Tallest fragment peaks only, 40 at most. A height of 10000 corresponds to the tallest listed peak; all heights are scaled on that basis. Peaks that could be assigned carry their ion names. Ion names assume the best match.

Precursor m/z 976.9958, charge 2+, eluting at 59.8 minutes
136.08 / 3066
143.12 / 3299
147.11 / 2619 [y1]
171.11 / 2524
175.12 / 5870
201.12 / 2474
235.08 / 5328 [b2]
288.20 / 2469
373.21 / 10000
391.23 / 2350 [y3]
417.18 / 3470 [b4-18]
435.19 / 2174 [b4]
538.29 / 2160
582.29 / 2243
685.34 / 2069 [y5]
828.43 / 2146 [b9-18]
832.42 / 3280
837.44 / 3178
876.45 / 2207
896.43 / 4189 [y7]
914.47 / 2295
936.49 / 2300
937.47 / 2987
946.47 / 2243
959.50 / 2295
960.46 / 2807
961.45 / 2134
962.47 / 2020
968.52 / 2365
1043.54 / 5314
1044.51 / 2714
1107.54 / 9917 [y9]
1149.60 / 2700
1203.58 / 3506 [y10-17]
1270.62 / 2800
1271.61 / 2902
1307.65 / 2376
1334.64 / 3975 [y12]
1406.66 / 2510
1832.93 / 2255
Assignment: SM(ox)ISLAGGLPNPNM(ox)FPFK (fairly confident)
Share of listed intensity explained: 32%
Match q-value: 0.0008
Taxon: Homo sapiens
Precursor neutral mass: 1951.977 Da

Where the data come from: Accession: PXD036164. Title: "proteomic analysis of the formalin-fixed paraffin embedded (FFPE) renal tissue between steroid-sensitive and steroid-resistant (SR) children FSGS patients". Source species: Homo sapiens. The protease used was trypsin. Tandem mass spectra were obtained on Q Exactive HF by means of HCD fragmentation.